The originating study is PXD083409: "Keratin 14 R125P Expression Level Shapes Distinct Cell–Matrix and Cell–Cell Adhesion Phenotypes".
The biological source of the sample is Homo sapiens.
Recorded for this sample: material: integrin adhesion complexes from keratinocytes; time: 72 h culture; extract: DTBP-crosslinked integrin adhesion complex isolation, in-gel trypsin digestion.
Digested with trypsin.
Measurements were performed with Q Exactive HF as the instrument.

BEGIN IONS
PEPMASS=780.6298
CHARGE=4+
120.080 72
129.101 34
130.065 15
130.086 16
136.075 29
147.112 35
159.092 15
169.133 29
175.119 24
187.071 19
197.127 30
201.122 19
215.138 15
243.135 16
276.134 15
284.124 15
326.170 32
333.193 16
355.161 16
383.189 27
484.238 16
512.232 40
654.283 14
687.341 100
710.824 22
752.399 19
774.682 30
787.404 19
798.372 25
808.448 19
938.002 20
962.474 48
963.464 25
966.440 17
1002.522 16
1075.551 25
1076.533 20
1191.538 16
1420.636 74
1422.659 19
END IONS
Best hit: TQDGTAQGNRDYIPVEGELLFQPGEAWK [90%]
Modified residues: none | Monoisotopic mass: 3118.4996 Da | Error: -3.0 ppm | Share of listed intensity explained: 74% | Cleavages seen: 8 of 27 | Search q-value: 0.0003 | From protein: Integrin beta-4 (ITGB4, P16144) | Location: 1028-1055 | Organism: Homo sapiens | Precursor neutral mass: 3118.490 Da | Order not shown by the fragments: T1-Y12, P14-E18, F21-Q22, P23-A26
Assigned peaks: 120.080: F immonium, 129.101: y1-H2O, 130.086: y1-NH3, 136.075: Y immonium, 147.112: y1, 159.092: W immonium, 169.133: PV-CO internal, 187.071: EG internal, 197.127: PV internal, 215.138: EL-CO internal, 243.135: EL internal, 276.134: FQ internal, 284.124: PGE internal, 326.170: PVE internal, 333.193: y2, 355.161: PGEA internal, 383.189: PVEG internal, 512.232: PVEGE internal, 654.283: b12^2, 687.341: y6, 710.824: b13^2, 798.372: y7-NH3, 962.474: y8, 966.440: b18^2, 1075.551: y9, 1420.636: b13